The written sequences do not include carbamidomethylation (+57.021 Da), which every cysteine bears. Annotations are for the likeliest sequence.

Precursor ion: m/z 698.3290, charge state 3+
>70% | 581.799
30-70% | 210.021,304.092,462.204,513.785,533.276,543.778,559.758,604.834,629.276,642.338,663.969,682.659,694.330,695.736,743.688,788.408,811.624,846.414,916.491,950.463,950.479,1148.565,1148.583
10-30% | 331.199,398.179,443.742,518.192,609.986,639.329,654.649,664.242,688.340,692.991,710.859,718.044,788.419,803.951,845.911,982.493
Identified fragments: {"y3 +PSK": 331.199, "y9++": 533.276, "y10++ +P": 581.799, "y11++ +D": 639.329, "y14++ +ANI": 788.408, "y15++ +D": 845.911, "y18+++ +GDV": 654.649, "b3 +MGD": 304.092, "b5 +VD": 518.192, "y8-H2O": 950.479}
Ranked matches:
1) MGDVDANIDPPSHNWLPSK | very likely
Theoretical neutral mass: 2091.9684 Da | Error: -1.5 ppm | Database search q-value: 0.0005 | From protein: Uncharacterized protein (NEF87_003893, A0ABY6HVQ4) | Species: Candidatus Lokiarchaeum | Neutral mass: 2091.965 Da | Stretches of unproven order: G2-D3, A6-I8, P11-L16, P17-K19

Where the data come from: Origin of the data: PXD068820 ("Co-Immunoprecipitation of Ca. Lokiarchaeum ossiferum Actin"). The sample originates from Candidatus Lokiarchaeum ossiferum. Recorded for this sample: material: formaldehyde-crosslinked cell lysate; treatment: IgG beads (control); extract: immunoprecipitation, on-bead digest. Proteins were proteolysed with trypsin. Tandem mass spectra were obtained on timsTOF HT.